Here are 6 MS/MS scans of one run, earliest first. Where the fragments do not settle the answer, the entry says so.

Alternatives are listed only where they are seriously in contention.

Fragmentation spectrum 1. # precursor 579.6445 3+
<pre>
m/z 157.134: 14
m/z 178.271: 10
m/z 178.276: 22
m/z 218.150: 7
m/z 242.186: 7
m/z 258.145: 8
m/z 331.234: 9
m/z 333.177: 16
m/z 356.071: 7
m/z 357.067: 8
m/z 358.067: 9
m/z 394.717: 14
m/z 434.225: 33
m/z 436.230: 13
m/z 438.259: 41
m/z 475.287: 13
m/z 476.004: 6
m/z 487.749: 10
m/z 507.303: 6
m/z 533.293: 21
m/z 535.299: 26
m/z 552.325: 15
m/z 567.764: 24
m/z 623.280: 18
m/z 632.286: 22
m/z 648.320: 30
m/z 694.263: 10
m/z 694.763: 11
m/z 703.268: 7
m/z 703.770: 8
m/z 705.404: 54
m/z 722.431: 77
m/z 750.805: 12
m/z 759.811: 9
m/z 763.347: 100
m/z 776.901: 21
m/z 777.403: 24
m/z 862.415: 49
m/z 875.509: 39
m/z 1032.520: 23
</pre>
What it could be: unassigned

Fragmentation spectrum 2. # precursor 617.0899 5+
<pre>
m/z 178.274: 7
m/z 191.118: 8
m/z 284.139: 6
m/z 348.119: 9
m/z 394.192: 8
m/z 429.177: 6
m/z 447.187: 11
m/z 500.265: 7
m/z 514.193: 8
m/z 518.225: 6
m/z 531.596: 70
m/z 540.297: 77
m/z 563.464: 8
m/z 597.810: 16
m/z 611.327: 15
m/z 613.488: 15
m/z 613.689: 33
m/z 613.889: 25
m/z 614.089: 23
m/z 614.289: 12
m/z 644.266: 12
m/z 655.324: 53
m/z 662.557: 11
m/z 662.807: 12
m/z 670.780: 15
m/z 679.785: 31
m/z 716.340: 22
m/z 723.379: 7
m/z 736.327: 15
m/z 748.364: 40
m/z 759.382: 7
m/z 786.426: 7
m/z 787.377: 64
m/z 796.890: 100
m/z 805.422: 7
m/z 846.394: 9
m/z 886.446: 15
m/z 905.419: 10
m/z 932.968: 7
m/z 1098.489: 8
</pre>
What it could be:
- QAAFQM[Oxidation]QMHESALPWDDHRPQVTWR 0.45
- QAAFQMQM[Oxidation]HESALPWDDHRPQVTWR 0.45
The fragments leave the site open.
Matched peaks for the leading candidate:
  786.426 y6
  540.297 y8++
  597.810 y9++
  655.324 y10++
  748.364 y11++
  796.890 y12++
  531.596 y12+++
  644.266 b11-H2O++
  679.785 b12-H2O++
  736.327 b13-H2O++
  613.488 precursor-H2O^5
  613.689 precursor-NH3^5
  284.139 internal-PW
  514.193 internal-PWDD
  613.889 precursor-NH3^5 isotope
  614.089 precursor-NH3^5 2nd isotope
  614.289 precursor-NH3^5 3rd isotope

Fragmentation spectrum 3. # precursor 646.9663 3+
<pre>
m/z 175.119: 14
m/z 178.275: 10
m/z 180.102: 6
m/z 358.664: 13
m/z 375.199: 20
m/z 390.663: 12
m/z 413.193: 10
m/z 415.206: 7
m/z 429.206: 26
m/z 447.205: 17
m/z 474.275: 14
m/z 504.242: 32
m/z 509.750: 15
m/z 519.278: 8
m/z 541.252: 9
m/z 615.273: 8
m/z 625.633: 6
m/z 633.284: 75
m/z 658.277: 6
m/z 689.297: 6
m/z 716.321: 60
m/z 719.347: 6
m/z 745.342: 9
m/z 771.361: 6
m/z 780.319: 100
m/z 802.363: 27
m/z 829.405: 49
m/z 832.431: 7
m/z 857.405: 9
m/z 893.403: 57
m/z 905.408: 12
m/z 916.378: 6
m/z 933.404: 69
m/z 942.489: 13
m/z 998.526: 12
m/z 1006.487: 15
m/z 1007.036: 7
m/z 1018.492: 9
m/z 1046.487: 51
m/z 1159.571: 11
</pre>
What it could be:
- FQHQGFGMLLM[Oxidation]EEAER 0.99
Theoretical neutral mass: 1937.8764 Da | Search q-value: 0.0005
Matched peaks:
  175.119 y1
  375.199 y3
  504.242 y4
  633.284 y5
  780.319 y6
  390.663 y6++
  893.403 y7
  447.205 y7++
  1006.487 y8
  413.193 b3
  541.252 b4
  745.342 b6
  802.363 b7
  933.404 b8
  1046.487 b9
  1159.571 b10
  615.273 y5-H2O
  716.321 y6-CH4SO
  358.664 y6-CH4SO++
  829.405 y7-CH4SO
  415.206 y7-CH4SO++
  942.489 y8-CH4SO
  916.378 b8-NH3
  905.408 a8
  1018.492 a9
  625.633 precursor-CH4SO+++

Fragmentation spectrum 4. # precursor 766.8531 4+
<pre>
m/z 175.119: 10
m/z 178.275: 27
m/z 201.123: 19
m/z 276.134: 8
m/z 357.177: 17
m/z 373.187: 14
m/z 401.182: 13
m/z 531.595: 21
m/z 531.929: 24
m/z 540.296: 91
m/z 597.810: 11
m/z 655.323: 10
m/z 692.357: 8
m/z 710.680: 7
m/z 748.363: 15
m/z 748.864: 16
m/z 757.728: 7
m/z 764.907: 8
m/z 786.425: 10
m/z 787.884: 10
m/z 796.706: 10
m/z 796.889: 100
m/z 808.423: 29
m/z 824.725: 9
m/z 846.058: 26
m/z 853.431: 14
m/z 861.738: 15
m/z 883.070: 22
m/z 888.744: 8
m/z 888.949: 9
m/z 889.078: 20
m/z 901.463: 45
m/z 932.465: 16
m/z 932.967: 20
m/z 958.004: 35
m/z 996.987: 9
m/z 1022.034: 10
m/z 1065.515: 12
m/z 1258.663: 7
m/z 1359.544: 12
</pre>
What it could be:
- [Gln->pyro-Glu]-QAAFQM[Oxidation]QMHESALPWDDHRPQVTWR 0.50
- [Gln->pyro-Glu]-QAAFQMQM[Oxidation]HESALPWDDHRPQVTWR 0.50
The fragments leave the site open.
Matched peaks for the leading candidate:
  175.119 y1
  786.425 y6
  540.296 y8++
  597.810 y9++
  655.323 y10++
  748.363 y11++
  796.889 y12++
  531.595 y12+++
  853.431 y13++
  888.949 y14++
  932.465 y15++
  996.987 y16++
  1065.515 y17++
  710.680 y17+++
  846.058 y20+++
  888.744 y21+++
  401.182 b4
  1359.544 b12
  787.884 y12-H2O++
  373.187 a4
  201.123 internal-VT
  276.134 internal-FQ
  531.929 y12+++ isotope
  748.864 y11++ isotope
  889.078 y21+++ isotope
  932.967 y15++ isotope

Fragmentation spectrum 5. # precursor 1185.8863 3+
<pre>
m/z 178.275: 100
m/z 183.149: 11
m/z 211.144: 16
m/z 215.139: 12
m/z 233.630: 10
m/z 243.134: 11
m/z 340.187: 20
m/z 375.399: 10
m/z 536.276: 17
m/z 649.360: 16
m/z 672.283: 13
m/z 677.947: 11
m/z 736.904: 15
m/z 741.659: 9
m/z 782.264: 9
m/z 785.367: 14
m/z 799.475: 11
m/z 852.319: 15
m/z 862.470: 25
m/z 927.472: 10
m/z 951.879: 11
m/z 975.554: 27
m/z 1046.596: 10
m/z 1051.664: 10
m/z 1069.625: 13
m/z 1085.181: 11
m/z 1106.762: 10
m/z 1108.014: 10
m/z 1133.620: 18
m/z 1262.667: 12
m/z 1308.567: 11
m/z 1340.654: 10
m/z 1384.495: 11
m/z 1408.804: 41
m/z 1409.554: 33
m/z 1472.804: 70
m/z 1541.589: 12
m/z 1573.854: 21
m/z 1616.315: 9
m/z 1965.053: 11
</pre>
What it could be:
- IEEGENLDC[Carbamidomethyl]SFDMEAELTPLESAINVLEM[Oxidation]IK 0.90
Theoretical neutral mass: 3554.6354 Da | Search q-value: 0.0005
Matched peaks:
  536.276 y4
  649.360 y5
  862.470 y7
  975.554 y8
  1046.596 y9
  1133.620 y10
  1262.667 y11
  1472.804 y13
  736.904 y13++
  1573.854 y14
  243.134 b2
  672.283 b6
  785.367 b7
  1409.554 b12
  1069.625 y10-CH4SO
  1408.804 y13-CH4SO
  215.139 a2
  183.149 internal-PL-CO
  211.144 internal-PL
  340.187 internal-PLE

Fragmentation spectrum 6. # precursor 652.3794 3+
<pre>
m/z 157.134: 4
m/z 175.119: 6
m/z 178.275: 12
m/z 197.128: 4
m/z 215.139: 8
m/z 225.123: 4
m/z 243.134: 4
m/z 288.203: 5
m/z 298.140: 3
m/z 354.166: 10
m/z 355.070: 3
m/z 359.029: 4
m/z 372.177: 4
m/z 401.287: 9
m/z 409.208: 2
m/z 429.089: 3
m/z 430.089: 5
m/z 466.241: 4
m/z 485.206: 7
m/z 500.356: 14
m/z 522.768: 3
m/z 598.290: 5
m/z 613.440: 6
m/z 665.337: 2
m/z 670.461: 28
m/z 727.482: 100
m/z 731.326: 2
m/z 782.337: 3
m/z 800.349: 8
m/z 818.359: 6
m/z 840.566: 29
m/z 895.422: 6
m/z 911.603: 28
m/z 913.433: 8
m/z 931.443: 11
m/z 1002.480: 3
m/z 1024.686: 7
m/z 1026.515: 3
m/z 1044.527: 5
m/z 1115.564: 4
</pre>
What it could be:
- ELEMLDSLLALGGLVLLR 0.99
Theoretical neutral mass: 1954.1173 Da | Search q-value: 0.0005
Matched peaks:
  175.119 y1
  288.203 y2
  401.287 y3
  500.356 y4
  613.440 y5
  670.461 y6
  727.482 y7
  840.566 y8
  911.603 y9
  1024.686 y10
  243.134 b2
  372.177 b3
  731.326 b6
  818.359 b7
  931.443 b8
  1044.527 b9
  1115.564 b10
  225.123 b2-H2O
  354.166 b3-H2O
  485.206 b4-H2O
  598.290 b5-H2O
  800.349 b7-H2O
  913.433 b8-H2O
  1026.515 b9-H2O
  215.139 a2

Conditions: The proteins underwent trypsin digestion. Instrument: Orbitrap Fusion Lumos.